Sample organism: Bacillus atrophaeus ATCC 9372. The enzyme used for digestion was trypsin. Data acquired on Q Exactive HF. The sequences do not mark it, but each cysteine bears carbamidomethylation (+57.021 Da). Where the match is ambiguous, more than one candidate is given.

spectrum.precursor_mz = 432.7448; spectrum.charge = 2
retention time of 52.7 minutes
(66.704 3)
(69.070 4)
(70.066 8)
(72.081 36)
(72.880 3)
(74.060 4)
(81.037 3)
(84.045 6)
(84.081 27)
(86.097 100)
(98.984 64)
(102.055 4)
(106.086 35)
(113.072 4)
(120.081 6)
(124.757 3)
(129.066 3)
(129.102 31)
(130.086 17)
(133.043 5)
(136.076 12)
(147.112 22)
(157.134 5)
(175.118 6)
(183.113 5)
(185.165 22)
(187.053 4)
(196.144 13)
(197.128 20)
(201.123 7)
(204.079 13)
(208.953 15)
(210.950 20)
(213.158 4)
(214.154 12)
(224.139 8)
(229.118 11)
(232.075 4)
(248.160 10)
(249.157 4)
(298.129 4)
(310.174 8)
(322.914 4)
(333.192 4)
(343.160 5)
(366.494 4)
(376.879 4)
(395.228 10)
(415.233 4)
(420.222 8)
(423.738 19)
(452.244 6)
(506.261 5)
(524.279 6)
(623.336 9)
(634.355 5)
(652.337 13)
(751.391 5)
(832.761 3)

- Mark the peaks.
  147.112: y1; 248.160: y2; 395.228: y3; 623.336: y5; 129.102: y1-H2O; 130.086: y1-NH3; 506.261: y4-H2O; 224.139: b2-H2O; 452.244: b4-H2O; 214.154: a2; 423.738: p-H2O++; 72.081: immonium V; 74.060: immonium T; 84.045: immonium E-H2O; 84.081: immonium K-NH3; 86.097: immonium L/I; 102.055: immonium E; 120.081: immonium F

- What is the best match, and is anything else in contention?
  QIVEFTK, confident

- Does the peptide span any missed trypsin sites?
  Missed sites: 0.

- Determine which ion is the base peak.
  m/z 86.097 is identified as immonium L/I, representing the immonium ion of leucine or isoleucine.

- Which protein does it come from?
  DNA 3'-5' helicase IV (BATR1942_14680, A0ABN3ZG60), residues 612 to 618.

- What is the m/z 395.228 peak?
  The signal at m/z 395.228 is annotated y3: the last 3 residues (FTK), charge 1+.